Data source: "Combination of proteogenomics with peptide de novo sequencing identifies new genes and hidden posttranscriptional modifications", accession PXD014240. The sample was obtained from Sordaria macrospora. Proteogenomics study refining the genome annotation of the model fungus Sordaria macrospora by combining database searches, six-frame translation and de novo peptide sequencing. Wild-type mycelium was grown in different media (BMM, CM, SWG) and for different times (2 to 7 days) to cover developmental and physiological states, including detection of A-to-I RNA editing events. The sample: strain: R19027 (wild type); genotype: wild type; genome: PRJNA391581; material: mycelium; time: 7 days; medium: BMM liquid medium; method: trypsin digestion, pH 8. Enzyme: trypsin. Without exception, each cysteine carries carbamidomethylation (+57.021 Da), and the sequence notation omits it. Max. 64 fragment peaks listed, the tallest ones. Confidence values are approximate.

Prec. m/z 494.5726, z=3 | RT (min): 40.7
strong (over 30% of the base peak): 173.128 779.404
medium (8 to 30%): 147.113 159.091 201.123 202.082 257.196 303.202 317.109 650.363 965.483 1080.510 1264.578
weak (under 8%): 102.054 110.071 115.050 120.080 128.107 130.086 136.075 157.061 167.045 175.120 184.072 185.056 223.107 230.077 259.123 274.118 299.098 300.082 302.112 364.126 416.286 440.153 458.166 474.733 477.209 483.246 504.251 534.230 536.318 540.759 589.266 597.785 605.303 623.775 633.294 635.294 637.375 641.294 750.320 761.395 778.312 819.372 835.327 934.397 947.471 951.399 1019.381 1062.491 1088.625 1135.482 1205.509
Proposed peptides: {"SLSNDWED(-18.01)HLGVK": 0.90}
Molecular formula: C65H96N18O22; Theoretical neutral mass: 1480.6947 Da; Explained intensity: 74%; Bond coverage: 9 of 12; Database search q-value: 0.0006; From protein: Histidine kinase/HSP90-like ATPase domain-containing protein (SMACR_04445, A0A8S8ZWW4); Location: 294-306; Order not shown by the fragments: S1-L2, D8-H9, G11-V12
Peak labels:
| m/z | ion |
|---|---|
| 102.054 | E immonium |
| 110.071 | H immonium |
| 130.086 | y1-NH3 |
| 147.113 | y1 |
| 159.091 | W immonium |
| 173.128 | a2 |
| 184.072 | int SN-H2O |
| 201.123 | b2 |
| 202.082 | int SN |
| 230.077 | int ND |
| 274.118 | int DW-CO |
| 299.098 | int SND-H2O |
| 302.112 | int DW |
| 303.202 | y3 |
| 317.109 | int SND |
| 364.126 | int ED(-18.01)H |
| 416.286 | y4 |
| 474.733 | y8-NH3++ |
| 477.209 | int ED(-18.01)HL |
| 483.246 | y8++ |
| 536.318 | y5-NH3 |
| 540.759 | y9++ |
| 589.266 | y10-NH3++ |
| 597.785 | y10++ |
| 641.294 | y11++ |
| 650.363 | y6 |
| 761.395 | y7-H2O |
| 779.404 | y7 |
| 947.471 | y8-H2O |
| 965.483 | y8 |
| 1062.491 | y9-H2O |
| 1080.510 | y9 |